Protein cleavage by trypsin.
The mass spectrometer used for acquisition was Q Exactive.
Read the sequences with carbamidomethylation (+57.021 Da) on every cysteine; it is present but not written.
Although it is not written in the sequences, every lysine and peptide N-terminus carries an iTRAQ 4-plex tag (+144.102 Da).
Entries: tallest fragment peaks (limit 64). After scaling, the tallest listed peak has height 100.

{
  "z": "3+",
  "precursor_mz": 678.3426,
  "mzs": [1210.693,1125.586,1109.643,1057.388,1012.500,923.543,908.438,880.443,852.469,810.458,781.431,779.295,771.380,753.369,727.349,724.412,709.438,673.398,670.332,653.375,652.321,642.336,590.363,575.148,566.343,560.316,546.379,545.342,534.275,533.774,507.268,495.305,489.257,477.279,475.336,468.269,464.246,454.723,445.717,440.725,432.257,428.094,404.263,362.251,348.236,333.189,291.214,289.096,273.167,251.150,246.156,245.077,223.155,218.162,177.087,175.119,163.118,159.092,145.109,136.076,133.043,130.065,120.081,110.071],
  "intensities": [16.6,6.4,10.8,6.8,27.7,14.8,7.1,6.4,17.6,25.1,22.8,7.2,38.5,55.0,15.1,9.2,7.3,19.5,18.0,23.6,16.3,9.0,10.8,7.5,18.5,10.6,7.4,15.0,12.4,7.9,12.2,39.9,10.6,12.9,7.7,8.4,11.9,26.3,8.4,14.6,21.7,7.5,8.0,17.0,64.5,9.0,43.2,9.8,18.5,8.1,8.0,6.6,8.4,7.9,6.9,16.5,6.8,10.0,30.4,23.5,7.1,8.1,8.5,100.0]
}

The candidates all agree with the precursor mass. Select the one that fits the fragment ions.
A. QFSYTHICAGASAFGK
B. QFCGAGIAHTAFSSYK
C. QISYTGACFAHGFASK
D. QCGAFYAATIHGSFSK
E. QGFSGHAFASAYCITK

A, peptide QFSYTHICAGASAFGK. Matching b and y ions: 16 for A, 2 for B, 3 for C, 2 for D and 3 for E.

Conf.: 0.99
Fragment matches: y1 +K = 291.214, y2 +G = 348.236, y3 +F = 495.305, y4 +A = 566.343, y5 +S = 653.375, y6 +A = 724.412, y7 +G = 781.431, y8 +A = 852.469, y9 +C = 1012.500, y10 +I = 1125.586, b1 +Q = 273.167, b3 +FS = 507.268, b4 +Y = 670.332, b5 +T = 771.380, b6 +H = 908.438, b6^2+ = 454.723, b3-H2O = 489.257, b4-H2O = 652.321, b5-H2O = 753.369, b6-H2O^2+ = 445.717, a4 = 642.336, a6 = 880.443, internal HI-CO = 223.155, internal HI = 251.150, internal CAG = 289.096, H immonium = 110.071, F immonium = 120.081, C(cam) immonium = 133.043, Y immonium = 136.076, tag ion = 145.109